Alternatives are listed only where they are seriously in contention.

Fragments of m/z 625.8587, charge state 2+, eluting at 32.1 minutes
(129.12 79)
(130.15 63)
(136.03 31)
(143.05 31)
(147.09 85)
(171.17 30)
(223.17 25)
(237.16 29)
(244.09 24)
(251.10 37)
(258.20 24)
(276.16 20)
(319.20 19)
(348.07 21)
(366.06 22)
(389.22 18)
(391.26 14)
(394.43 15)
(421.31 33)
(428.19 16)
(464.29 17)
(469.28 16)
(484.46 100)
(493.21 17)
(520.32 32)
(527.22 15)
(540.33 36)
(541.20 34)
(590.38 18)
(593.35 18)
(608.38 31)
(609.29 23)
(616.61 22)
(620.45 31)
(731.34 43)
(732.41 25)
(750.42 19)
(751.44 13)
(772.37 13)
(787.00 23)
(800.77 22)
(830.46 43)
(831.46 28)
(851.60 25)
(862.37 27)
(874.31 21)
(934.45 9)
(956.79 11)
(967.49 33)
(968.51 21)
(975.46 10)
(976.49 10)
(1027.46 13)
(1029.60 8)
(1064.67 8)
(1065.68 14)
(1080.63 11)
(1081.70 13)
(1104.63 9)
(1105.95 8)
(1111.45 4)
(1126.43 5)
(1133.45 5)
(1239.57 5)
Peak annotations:
147.09: y1 +K
276.16: y2 +E
389.22: y3 +L
731.34: y6 +VQD
830.46: y7 +V
967.49: y8 +H
484.46: y8(2+)
1080.63: y9 +L
590.38: y10(2+) +V
171.17: b2 +AV
421.31: b4 +LH
520.32: b5 +V
862.37: b8 +VQD
975.46: b9 +L
1104.63: b10 +E
129.12: y1-H2O
258.20: y2-H2O
143.05: a2
732.41: y6 13C
831.46: y7 13C
968.51: y8 13C
Candidates:
- AVLHVVQDLEK, very strong
Formula: C56H95N15O17
Calculated monoisotopic mass: 1249.7030 Da
Bonds covered: 8 of 10
Residues the ladder does not order: V6-D8

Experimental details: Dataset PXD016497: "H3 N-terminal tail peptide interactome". The material is from Xenopus laevis. The digestion used trypsin. Run on Orbitrap Fusion, fragmented with HCD. The fragment scans are low resolution (about ±0.5 m/z).